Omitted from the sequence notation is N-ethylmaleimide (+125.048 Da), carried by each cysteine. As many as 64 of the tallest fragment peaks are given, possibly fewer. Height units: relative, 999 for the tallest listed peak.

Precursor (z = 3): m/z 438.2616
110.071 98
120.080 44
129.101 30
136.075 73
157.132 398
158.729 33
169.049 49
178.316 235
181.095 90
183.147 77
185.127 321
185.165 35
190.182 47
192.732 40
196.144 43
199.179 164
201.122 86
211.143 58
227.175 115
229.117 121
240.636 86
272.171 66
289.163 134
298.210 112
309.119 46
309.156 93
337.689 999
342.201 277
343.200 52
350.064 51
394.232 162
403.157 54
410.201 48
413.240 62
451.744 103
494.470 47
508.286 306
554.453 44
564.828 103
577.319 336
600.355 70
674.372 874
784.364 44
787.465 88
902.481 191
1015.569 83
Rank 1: LAILDLPPHAPR (prob. 0.99)
Mass error: -2.5 ppm
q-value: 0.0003
Measured neutral mass: 1311.763 Da
Order taken from the database: L1-A2, H9-A10, P11-R12
Peak assignments: immonium H = 110.071, a2 = 157.132, LP-CO internal = 183.147, b2 = 185.127, IL-CO internal = 199.179, LD-CO internal = 201.122, LP internal = 211.143, IL internal = 227.175, LD internal = 229.117, y4^2 = 240.636, y2 = 272.171, y5^2 = 289.163, b3 = 298.210, y6^2 = 337.689, ILD internal = 342.201, y7^2 = 394.232, AILD internal = 413.240, y8^2 = 451.744, y9^2 = 508.286, y10^2 = 564.828, y5 = 577.319, y6 = 674.372, y8 = 902.481, y9 = 1015.569

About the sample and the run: The study's record names Yarrowia lipolytica and Rhodotorula toruloides. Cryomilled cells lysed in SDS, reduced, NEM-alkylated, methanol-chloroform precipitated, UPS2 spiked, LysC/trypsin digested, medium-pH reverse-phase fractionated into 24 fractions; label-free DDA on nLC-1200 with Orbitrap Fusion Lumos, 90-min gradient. Conditions of this sample: strain: IFO0880; material: cells; method: label-free data-dependent acquisition, Orbitrap Fusion Lumos. Peptides were produced with trypsin as the protease. Precursor fragmentation: HCD.